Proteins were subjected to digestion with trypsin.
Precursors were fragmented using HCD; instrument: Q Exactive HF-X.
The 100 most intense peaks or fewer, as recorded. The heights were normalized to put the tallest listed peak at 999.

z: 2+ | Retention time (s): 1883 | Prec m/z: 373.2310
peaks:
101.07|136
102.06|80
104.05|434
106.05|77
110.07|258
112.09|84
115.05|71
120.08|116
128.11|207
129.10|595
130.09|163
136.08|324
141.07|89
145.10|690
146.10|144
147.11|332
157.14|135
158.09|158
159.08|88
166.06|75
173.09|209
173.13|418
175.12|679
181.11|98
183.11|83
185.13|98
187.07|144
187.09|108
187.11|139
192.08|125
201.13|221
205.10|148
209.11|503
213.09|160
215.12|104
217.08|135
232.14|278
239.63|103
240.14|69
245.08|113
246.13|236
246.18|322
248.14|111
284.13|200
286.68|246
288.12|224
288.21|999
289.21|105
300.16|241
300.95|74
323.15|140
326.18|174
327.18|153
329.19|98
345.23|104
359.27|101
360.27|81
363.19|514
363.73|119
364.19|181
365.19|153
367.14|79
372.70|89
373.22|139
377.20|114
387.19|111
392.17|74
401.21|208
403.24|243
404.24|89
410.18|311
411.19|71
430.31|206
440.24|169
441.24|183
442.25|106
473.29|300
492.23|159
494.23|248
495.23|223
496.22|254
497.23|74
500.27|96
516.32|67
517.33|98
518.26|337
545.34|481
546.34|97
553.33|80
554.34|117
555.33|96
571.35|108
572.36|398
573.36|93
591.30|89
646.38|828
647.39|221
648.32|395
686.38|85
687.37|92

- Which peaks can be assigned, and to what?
  147.11 y1 +K, 246.18 y2 +V, 359.27 y3 +L, 430.31 y4 +A, 545.34 y5 +D, 646.38 y6 +T, 201.13 b2 +VT, 387.19 b4 +DA, 500.27 b5 +L, 129.10 y1-H2O, 130.09 y1-NH3, 183.11 b2-H2O, 173.13 a2, 546.34 y5 M+1, 647.39 y6 M+1

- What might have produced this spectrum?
  VTDALVK
Est. probability: 99%
Likely also present: VGVDMAR, charge 2, m/z 374.20; its peaks: 175.12 y1, 377.20 y3, 492.23 y4, 591.30 y5, 648.32 y6